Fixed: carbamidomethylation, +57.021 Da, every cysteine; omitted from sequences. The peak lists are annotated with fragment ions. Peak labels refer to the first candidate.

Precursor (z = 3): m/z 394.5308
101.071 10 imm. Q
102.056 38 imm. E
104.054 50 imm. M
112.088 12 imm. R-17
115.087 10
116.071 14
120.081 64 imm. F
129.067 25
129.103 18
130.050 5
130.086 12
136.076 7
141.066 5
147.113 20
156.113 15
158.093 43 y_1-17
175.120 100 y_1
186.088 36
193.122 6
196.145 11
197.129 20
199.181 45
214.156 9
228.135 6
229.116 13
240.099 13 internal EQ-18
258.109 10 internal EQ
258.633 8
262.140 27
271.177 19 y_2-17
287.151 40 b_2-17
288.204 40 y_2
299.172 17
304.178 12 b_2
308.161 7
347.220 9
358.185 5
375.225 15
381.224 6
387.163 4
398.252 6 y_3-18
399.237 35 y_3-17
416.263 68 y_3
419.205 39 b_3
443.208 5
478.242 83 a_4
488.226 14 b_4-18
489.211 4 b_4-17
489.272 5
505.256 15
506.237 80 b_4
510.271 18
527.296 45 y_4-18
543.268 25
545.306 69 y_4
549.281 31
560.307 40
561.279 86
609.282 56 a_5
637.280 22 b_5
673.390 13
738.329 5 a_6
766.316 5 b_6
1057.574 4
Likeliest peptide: FRDSMEQIR - 99%
Mods: none | Precursor mass error: +4.0 ppm | Stretches of unproven order: F1-R2

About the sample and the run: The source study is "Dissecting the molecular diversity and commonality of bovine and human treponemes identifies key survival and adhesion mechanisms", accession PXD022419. Sample conditions: material: cell pellet. Digestion of the proteins employed trypsin. The mass spectrometer used for acquisition was Q Exactive.